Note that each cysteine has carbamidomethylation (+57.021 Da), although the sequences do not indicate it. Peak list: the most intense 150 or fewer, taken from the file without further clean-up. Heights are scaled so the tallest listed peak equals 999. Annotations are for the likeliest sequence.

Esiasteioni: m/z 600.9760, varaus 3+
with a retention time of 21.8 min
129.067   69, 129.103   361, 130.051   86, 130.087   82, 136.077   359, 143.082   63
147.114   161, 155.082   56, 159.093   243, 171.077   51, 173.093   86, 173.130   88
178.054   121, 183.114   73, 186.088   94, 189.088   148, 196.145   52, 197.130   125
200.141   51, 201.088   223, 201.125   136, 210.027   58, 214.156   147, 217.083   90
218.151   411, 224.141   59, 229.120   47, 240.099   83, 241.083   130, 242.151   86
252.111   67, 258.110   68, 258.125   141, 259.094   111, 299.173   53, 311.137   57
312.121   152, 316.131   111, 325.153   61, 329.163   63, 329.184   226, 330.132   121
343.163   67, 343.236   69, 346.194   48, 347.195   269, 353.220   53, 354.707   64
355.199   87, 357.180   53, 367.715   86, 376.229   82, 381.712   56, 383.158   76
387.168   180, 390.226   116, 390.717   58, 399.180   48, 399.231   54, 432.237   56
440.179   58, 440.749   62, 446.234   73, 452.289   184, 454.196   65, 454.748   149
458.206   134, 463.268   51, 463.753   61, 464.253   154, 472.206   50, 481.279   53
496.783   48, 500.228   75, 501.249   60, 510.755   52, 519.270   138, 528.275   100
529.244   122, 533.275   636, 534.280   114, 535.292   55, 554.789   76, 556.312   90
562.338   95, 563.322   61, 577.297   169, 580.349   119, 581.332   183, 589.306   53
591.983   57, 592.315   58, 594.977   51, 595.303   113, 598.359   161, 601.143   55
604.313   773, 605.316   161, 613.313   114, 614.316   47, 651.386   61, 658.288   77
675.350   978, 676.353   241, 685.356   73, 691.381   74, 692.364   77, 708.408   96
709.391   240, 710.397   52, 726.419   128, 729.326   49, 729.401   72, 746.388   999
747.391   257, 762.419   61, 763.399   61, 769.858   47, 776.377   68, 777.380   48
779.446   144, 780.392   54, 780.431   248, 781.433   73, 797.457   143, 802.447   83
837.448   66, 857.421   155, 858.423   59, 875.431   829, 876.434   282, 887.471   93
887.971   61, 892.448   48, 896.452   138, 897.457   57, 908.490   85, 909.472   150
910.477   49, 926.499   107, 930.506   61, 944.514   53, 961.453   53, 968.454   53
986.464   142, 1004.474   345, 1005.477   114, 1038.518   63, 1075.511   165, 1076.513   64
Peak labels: 147.114 [y1 +K]; 218.151 [y2 +A]; 347.195 [y3 +E]; 533.275 [y4 +W]; 604.313 [y5 +A]; 675.350 [y6 +A]; 746.388 [y7 +A]; 875.431 [y8 +E]; 1004.474 [y9 +E]; 1075.511 [y10 +A]; 780.392 [y14^2]; 242.151 [b2 +QL]; 598.359 [b5 +KVE]; 726.419 [b6 +Q]; 797.457 [b7 +A]; 399.231 [b7^2]; 926.499 [b8 +E]; 463.753 [b8^2]; 528.275 [b9^2 +E]; 129.103 [y1-18]; 130.087 [y1-17]; 200.141 [y2-18]; 201.125 [y2-17]; 329.184 [y3-18]; 857.421 [y8-18]; 986.464 [y9-18]; 224.141 [b2-18]; 353.220 [b3-17]; 452.289 [b4-17]; 580.349 [b5-18]; 581.332 [b5-17]; 708.408 [b6-18]; 709.391 [b6-17]; 354.707 [b6-18^2]; 355.199 [b6-17^2]; 779.446 [b7-18]; 780.431 [b7-17]; 390.226 [b7-18^2]; 390.717 [b7-17^2]; 908.490 [b8-18]; 909.472 [b8-17]; 454.748 [b8-18^2]; 1038.518 [b9-17]; 519.270 [b9-18^2]; 554.789 [b10-18^2]; 214.156 [a2]; 594.977 [p-18^3]; 595.303 [p-17^3]; 143.082 [int. AA]; 173.093 [int. AE-28]; 201.088 [int. AE]; 229.120 [int. VE]; 240.099 [int. EQ-18]; 241.083 [int. EE-18]; 258.110 [int. EQ]; 258.125 [int. AW]; 259.094 [int. EE]; 312.121 [int. AEE-18]; 316.131 [int. WE]; 329.163 [int. AAW]; 330.132 [int. AEE]; 343.163 [int. EAAA]; 357.180 [int. VEQ]; 387.168 [int. AWE]; 458.206 [int. AAWE]; 159.093 [imm(W)]; 534.280 [y4 M+1]; 605.316 [y5 M+1]; 676.353 [y6 M+1]; 710.397 [b6-17 M+1]; 747.391 [y7 M+1]; 781.433 [b7-17 M+1]; 858.423 [y8-18 M+1]; 876.434 [y8 M+1]; 910.477 [b8-17 M+1]; 1005.477 [y9 M+1]; 1076.513 [y10 M+1]
Candidate sequences:
- QLKVEQAEEAAAWEAK, 99%
Mods: none; Mass error: +0.4 ppm

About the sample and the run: Organism(s): Candidatus Kuenenia stuttgartensis. The sample was digested using trypsin. How were the spectra acquired? On Orbitrap Fusion, using HCD.